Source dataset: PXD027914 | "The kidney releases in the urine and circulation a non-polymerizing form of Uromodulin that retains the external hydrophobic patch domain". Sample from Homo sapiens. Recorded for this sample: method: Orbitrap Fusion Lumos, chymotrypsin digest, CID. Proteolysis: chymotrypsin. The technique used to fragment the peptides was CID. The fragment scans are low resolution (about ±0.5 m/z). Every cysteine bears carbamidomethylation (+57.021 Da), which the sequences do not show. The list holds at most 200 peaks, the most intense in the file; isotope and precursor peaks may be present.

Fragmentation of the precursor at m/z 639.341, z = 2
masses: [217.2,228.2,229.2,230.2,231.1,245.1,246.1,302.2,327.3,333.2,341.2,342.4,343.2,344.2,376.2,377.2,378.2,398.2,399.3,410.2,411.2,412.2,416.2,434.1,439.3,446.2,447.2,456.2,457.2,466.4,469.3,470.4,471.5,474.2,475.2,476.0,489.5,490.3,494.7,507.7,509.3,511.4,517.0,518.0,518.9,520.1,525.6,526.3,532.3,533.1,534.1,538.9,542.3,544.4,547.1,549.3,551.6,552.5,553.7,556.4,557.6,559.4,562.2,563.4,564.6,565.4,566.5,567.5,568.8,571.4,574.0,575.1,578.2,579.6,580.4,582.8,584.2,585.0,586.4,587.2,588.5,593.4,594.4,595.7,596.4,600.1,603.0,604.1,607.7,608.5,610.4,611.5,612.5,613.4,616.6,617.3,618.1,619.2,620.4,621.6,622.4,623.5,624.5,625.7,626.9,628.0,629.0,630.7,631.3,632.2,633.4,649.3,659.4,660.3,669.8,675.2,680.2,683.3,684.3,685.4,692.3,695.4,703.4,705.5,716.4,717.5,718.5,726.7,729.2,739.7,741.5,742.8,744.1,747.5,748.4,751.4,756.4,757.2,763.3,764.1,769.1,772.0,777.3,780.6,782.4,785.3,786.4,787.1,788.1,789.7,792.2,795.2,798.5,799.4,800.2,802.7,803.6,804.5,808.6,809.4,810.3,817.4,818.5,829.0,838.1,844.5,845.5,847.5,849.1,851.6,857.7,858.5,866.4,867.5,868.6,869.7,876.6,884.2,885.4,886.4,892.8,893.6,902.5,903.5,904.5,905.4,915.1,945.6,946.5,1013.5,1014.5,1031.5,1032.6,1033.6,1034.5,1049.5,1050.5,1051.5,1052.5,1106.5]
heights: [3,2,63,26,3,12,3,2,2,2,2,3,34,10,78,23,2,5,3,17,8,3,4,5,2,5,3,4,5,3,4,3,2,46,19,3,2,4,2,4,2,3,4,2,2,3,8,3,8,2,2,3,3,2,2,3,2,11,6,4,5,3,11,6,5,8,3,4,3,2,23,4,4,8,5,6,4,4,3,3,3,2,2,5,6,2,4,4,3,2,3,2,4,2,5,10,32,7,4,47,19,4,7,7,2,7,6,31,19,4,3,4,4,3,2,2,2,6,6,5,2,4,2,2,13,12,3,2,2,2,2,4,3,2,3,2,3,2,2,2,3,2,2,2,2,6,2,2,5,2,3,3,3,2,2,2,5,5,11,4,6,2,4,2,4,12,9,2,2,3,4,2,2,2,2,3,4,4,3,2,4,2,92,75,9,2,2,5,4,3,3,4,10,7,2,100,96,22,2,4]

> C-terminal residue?
L/I, that is, leucine or isoleucine.

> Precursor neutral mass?
That works out to 1276.667 Da: (m/z − 1.00728) × 2.

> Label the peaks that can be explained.
| m/z | ion |
|---|---|
| 229.2 | y2 +PL |
| 376.2 | y3 +F |
| 659.4 | y6 +PSV |
| 716.4 | y7 +G |
| 844.5 | y8 +K |
| 945.6 | y9 +T |
| 1032.6 | y10 +S |
| 552.5 | y11 2+ +A |
| 902.5 | b10 |
| 1049.5 | b11 +F |
| 525.6 | b11 2+ |
| 574.0 | b12 2+ +P |
| 416.2 | b5-H2O |
| 1031.5 | b11-H2O |
| 562.2 | y5 or b6 |
| 630.7 | precursor-H2O 2+ |
| 631.3 | precursor-NH3 2+ |
| 377.2 | y3 13C |
| 1033.6 | y10 13C |

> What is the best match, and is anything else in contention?
SSASTKGPSVFPL
Chance of being right: 99%

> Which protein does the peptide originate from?
Immunoglobulin gamma-1 heavy chain (P0DOX5), residues 118 to 130.

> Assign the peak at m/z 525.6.
The annotation at m/z 525.6 is b11 2+, which stands for the first 11 residues (SSASTKGPSVF), charge 2+.